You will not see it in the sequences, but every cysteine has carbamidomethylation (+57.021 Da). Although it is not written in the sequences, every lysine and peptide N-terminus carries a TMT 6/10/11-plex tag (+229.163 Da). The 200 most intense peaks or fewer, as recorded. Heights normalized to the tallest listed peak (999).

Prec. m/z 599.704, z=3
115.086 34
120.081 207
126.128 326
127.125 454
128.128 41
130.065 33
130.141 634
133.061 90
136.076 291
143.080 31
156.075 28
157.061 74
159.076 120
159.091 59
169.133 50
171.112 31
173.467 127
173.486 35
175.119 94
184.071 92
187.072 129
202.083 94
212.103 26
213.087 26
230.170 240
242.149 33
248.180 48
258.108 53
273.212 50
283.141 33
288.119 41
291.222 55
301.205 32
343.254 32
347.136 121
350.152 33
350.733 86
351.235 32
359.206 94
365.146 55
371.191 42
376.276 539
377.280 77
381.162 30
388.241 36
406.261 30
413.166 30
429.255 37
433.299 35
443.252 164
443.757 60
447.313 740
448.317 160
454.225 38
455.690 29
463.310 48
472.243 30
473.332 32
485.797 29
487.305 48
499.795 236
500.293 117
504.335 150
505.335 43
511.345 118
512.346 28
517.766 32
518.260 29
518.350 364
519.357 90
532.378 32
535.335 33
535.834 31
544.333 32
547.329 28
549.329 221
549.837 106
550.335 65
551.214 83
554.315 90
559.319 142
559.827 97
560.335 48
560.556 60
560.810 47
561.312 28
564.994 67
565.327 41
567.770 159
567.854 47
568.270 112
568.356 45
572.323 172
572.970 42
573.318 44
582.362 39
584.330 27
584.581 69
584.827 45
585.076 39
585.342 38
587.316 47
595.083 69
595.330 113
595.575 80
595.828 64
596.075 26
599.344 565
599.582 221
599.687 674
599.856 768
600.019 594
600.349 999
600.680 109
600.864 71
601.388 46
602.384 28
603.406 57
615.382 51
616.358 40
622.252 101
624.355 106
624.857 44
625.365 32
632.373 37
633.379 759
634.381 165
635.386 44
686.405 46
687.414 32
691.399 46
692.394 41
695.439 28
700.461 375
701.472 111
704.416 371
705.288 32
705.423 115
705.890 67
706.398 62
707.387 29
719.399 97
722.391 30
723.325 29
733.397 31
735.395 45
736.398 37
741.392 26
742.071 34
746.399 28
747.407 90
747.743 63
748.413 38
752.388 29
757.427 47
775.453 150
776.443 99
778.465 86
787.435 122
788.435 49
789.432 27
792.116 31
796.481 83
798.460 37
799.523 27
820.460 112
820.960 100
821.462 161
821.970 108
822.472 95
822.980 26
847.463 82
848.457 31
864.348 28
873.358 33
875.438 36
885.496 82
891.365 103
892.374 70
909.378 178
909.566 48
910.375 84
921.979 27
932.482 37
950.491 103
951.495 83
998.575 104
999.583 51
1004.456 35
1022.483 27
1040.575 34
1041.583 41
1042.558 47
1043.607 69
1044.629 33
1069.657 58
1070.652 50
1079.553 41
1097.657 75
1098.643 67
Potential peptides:
* RLEQELVPVQK (strong)
Elemental formula: C75[13C]8H143N19[15N]2O22 | Calculated monoisotopic mass: 1796.0926 Da | Share of listed intensity explained: 21% | Protein: Maintenance of Photosystem II under High light 2 C-terminal domain-containing protein (CHLRE_06g256250v5, A8HY43) | Protein's organism: Chlamydomonas reinhardtii | Stretches of unproven order: R1-E5
Peak identities:
130.141 → reporter
376.276 → y1
127.125 → reporter
700.461 → y4
126.128 → reporter
230.170 → intact tag
499.795 → b6 2+
549.329 → b7 2+
443.252 → b5 2+
504.335 → y2
500.293 → b6 2+ 13C
998.575 → b6
350.733 → y4 2+
885.496 → b5
377.280 → y1 13C
1097.657 → b7
443.757 → b5 2+ 13C
1069.657 → a7
603.406 → y3
999.583 → b6 13C
1070.652 → a7 13C
487.305 → y2-NH3
505.335 → y2 13C
128.128 → reporter
351.235 → y4 2+ 13C
799.523 → y5

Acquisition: Origin (species): Chlamydomonas reinhardtii. The sample: material: extracellular vesicles from culture medium. The digesting enzyme was trypsin. Measured on Orbitrap Fusion (HCD).